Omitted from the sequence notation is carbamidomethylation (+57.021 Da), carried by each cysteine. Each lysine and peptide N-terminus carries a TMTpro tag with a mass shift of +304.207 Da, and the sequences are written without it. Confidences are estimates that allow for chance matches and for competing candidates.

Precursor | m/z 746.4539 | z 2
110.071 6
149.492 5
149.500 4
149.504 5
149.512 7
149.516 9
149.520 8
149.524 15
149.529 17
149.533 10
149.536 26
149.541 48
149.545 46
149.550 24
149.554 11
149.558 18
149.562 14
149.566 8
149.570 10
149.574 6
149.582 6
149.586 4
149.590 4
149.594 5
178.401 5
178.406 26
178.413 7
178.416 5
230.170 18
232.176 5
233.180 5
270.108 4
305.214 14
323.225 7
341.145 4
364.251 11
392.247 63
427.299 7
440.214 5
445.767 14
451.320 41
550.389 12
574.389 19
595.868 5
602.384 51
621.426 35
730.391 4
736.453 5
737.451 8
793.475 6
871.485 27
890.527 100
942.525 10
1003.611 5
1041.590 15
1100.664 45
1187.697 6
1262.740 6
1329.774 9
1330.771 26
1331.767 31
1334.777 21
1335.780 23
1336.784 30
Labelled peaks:
mz,ion
451.320,y1
550.389,y2
621.426,y3
736.453,y4
793.475,y5
890.527,y6
445.767,y6²⁺
1003.611,y7
1100.664,y8
392.247,b1
602.384,b3
871.485,b6
942.525,b7
1041.590,b8
364.251,a1
574.389,a3
737.451,parent-H2O²⁺
270.108,internal PGD
341.145,internal PGDA
440.214,internal PGDAV
305.214,whole tag
Rank 1: SPLPGDAVK
How sure: 0.99
Mods: only the fixed ones | Molecular formula: C55[13C]14H116N12[15N]4O19 | Calculated mass: 1490.8954 Da | Species: Homo sapiens | Stretches of unproven order: none

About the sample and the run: In terms of species, the sample is from Homo sapiens. Experimental condition: strain: HCT116; material: cell lysate; extract: soluble fraction after 48-58 °C heat gradient; multiplexed treatments: water control, O-acetyl-ADP-ribose, ADP-ribose, nicotinamide, NAD, AMP (1 mM each). Protein cleavage by trypsin. Precursors were fragmented using HCD; instrument: Orbitrap Fusion Lumos.